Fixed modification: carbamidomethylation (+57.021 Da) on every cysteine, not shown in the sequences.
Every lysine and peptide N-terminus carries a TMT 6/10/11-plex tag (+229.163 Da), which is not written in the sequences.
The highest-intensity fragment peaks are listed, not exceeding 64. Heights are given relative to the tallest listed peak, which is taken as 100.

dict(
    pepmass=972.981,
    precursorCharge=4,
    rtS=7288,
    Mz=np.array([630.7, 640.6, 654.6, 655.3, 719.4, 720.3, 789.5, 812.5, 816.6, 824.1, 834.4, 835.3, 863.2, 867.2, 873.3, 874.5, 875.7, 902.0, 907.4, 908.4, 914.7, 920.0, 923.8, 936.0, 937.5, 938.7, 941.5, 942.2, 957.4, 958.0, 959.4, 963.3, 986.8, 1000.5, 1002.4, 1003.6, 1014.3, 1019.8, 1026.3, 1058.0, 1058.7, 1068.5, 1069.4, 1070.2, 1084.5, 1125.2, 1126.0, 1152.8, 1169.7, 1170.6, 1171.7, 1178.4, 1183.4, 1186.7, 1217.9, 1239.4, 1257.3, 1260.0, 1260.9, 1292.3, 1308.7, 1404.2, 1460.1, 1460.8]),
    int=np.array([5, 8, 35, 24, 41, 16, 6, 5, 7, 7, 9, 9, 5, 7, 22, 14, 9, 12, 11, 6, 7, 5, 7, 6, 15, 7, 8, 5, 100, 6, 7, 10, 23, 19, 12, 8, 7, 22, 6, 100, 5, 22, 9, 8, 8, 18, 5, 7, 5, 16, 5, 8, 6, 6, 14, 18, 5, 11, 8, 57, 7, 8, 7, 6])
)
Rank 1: LWSEEQPAHPLQVGAVYLGEEELLHDPM[Oxidation]GQDR
Probability: 0.99
Competing matches: none
Chemical formula: C169[13C]4H263N44[15N]O55S; Explained intensity: 52%; Taxon: Homo sapiens
Assigned peaks:
719.4 y6
834.4 y7
1084.5 y9
959.4 y16^2
1186.7 y21^2
907.4 y24^3
963.3 y26^3
1002.4 b6
1170.6 b8
654.6 b9^2
873.3 b13^2
986.8 b16^2
1068.5 b17^2
1217.9 b20^2
1058.0 b26^3
1308.7 y11-H2O
957.4 y26-H2O^3
720.3 y6 13C
1003.6 b6 13C
1171.7 b8 13C

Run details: The sample was obtained from Homo sapiens. The sample: fraction: 2. The digestion used trypsin. These are CID spectra acquired on Orbitrap Fusion Lumos. Fragments were measured at unit resolution, so match them within 0.5 m/z.